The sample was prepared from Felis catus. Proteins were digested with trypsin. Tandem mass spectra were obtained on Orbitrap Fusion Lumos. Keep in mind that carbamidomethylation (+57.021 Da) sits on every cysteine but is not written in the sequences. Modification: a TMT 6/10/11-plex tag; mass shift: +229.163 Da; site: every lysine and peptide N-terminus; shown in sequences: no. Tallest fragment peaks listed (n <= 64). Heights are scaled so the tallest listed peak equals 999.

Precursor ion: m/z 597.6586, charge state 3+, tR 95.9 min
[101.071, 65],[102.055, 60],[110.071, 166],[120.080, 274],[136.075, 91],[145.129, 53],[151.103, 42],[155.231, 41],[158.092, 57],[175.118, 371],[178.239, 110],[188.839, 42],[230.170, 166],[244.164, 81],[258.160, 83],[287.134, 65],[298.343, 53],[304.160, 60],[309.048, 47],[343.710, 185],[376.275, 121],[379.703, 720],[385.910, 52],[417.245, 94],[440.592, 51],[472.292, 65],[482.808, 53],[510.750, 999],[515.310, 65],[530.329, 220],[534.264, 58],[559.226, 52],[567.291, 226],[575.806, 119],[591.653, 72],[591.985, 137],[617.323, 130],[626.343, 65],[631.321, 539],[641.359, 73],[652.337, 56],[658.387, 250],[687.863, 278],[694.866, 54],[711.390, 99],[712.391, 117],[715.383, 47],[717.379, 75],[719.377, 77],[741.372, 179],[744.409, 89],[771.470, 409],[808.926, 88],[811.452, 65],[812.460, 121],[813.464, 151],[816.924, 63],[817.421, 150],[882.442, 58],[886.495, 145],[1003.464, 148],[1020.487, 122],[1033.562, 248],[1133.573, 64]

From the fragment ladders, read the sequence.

The precursor is at m/z 597.6586, its charge is 3+, and its neutral mass is 1789.954 Da.

y fragments, read from the C-terminus, starting with one water and one proton (19.018):
y1 175.118: +156.100 = R
y2 304.160: +129.042 = E
y3 417.245: +113.085 = L/I
y4 530.329: +113.084 = L/I
y5 658.387: +128.058 = Q
y6 771.470: +113.083 = L/I
y7 886.495: +115.025 = D
y8 1033.562: +147.067 = F
From the last y ion to the intact peptide (MH+): 757.40 = a stretch that the mass alone does not identify

b series, N-terminal residue first, counted from a proton (1.007):
b2 515.310: +514.303 = possibly E + R, or V + W, after taking off the terminal +229.16 (order not shown)
b ion 1020.487: +505.177 = a stretch that the mass alone does not identify
b ion 1133.573: +113.086 = L/I

Given the precursor mass, the b ion at 515.310 and the y ion at 1033.562 break bonds that are 243.10 apart: possibly D + Q, or E + N, or G + W (order not shown)

Partial sequence: [514.303][243.10]FDLQLLER. Each L may be isoleucine.

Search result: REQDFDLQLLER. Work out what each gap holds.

- (+229.16)-RE: calculated 514.307, observed 514.303
- QD: calculated 243.086, observed 243.10
Calculated mass 1789.953 Da; observed 1789.954 Da.

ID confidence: confident, 99%
Ion assignments: {"101.071": "immonium Q", "102.055": "immonium E", "120.080": "immonium F", "158.092": "y1-NH3", "175.118": "y1", "230.170": "cleaved tag", "258.160": "b2++", "287.134": "y2-NH3", "304.160": "y2", "379.703": "b4++", "417.245": "y3", "510.750": "b6++", "515.310": "b2", "530.329": "y4", "567.291": "b7++", "591.653": "precursor-H2O+++", "591.985": "precursor-NH3+++", "626.343": "b3-NH3", "631.321": "b8++", "641.359": "y5-NH3", "658.387": "y5", "687.863": "b9++", "741.372": "b4-NH3", "744.409": "b10++", "771.470": "y6", "808.926": "b11++", "886.495": "y7", "1003.464": "b6-NH3", "1020.487": "b6", "1033.562": "y8", "1133.573": "b7"}